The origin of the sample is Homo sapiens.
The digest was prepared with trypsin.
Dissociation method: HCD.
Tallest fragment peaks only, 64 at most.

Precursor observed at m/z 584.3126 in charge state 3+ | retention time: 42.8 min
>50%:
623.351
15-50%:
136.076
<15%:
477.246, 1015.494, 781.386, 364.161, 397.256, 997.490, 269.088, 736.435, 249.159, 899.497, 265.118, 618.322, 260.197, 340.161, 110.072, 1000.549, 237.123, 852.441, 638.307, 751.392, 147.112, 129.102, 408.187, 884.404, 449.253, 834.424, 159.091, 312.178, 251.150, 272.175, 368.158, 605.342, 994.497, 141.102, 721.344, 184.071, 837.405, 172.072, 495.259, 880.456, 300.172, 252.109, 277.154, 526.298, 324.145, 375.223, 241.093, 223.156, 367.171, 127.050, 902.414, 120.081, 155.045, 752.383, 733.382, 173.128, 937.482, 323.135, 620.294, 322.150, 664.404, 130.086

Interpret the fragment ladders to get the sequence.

Precursor m/z 584.3126 at 3+ works out to 1749.916 Da neutral mass.

y series | from C-terminus | start H2O + H+ (19.018):
y1 147.112: +128.094 = K
y2 260.197: +113.085 = L/I
y3 397.256: +137.059 = H
y4 526.298: +129.042 = E
y5 623.351: +97.053 = P
y6 736.435: +113.084 = L/I
y7 899.497: +163.062 = Y
y8 1000.549: +101.052 = T
Subtracting the last y ion from MH+: 750.37 = a stretch that the mass alone does not identify

Here is the b series, read from the N-terminus and starting from a proton (1.007):
b2 300.172: +299.165 = a gap (could be L/I + W, in either order)
b(n) 638.307: +338.135 = a stretch that the mass alone does not identify
b(n) 751.392: +113.085 = L/I
b(n) 852.441: +101.049 = T
b(n) 1015.494: +163.053 = Y

Reading, N- to C-terminus: <gap 299.165><gap 338.135>LTYLPEHLK (unresolved stretches are given as masses). Mass does not tell L from I, so L stands for either.

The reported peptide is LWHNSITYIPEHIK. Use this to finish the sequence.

Gap 299.165 -> LW (299.163)
Gap 338.135 -> HNS (338.134)
The whole peptide comes to 1749.920 Da, against 1749.916 measured.

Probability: 0.99
Ions assigned:
m/z 147.112: y(1)
m/z 260.197: y(2)
m/z 397.256: y(3)
m/z 526.298: y(4)
m/z 623.351: y(5)
m/z 312.178: y(5)(2+)
m/z 736.435: y(6)
m/z 899.497: y(7)
m/z 1000.549: y(8)
m/z 300.172: b(2)
m/z 638.307: b(5)
m/z 751.392: b(6)
m/z 852.441: b(7)
m/z 1015.494: b(8)
m/z 129.102: y(1)-H2O
m/z 130.086: y(1)-NH3
m/z 605.342: y(5)-H2O
m/z 620.294: b(5)-H2O
m/z 733.382: b(6)-H2O
m/z 834.424: b(7)-H2O
m/z 997.490: b(8)-H2O
m/z 272.175: a(2)
m/z 223.156: int. HI-CO
m/z 237.123: int. TY-CO
m/z 249.159: int. YI-CO
m/z 251.150: int. HI
m/z 252.109: int. HN
m/z 265.118: int. TY
m/z 277.154: int. YI
m/z 324.145: int. WH
m/z 364.161: int. PEH
m/z 477.246: int. IPEH
m/z 110.072: imm(H)
m/z 136.076: imm(Y)
m/z 159.091: imm(W)